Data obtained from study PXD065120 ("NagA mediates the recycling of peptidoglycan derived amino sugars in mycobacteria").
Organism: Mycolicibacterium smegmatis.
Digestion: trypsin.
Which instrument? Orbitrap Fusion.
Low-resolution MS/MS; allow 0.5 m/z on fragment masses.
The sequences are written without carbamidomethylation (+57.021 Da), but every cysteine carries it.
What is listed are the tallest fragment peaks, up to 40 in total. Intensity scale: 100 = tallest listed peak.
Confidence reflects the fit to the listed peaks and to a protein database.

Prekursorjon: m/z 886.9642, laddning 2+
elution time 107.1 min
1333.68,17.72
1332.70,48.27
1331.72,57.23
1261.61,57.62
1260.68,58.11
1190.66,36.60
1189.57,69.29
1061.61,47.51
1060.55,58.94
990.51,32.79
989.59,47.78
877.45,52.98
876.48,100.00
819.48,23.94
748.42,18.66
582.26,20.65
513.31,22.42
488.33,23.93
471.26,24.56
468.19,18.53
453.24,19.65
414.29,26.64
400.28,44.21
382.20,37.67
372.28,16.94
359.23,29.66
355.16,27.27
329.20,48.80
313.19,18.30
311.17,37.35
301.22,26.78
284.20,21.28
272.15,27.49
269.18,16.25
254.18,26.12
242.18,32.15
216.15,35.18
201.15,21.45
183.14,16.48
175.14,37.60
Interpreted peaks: 175.14 y1; 183.14 b2-H2O; 201.15 b2; 254.18 b3-H2O; 272.15 b3; 301.22 a4; 311.17 b4-H2O; 329.20 b4; 359.23 y3; 414.29 a5; 471.26 y4-NH3; 488.33 y4; 513.31 b6; 748.42 y6; 819.48 y7; 876.48 y8; 877.45 y8 13C; 989.59 y9; 990.51 y9 13C; 1060.55 y10; 1061.61 y10 13C; 1189.57 y11; 1190.66 y11 13C; 1260.68 y12; 1261.61 y12 13C; 1331.72 y13; 1332.70 y13 13C
Peptide call: ISAGLAAEALGAMEEALR (99%)
Mods: none
Molecular formula: C75H129N21O26S
Bond coverage: 14 of 17